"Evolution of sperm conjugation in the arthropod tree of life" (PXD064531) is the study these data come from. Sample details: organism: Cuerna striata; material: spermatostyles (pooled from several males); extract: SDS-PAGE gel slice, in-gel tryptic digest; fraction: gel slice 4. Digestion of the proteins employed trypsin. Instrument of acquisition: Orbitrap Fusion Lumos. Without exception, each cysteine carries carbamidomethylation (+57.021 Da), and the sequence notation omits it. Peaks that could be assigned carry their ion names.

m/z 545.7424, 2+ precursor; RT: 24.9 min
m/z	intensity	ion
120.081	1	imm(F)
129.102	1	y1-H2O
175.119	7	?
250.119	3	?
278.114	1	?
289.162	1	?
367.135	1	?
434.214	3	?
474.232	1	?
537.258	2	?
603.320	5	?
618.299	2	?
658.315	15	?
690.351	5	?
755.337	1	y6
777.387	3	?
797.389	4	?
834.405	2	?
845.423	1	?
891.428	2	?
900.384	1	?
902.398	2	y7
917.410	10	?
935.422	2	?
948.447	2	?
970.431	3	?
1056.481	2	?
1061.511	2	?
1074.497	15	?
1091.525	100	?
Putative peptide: STFTQENNK with a sodium ion in place of a proton (+21.982 Da); the site is not settled
Conf.: uncertain
Measured neutral mass: 1089.470 Da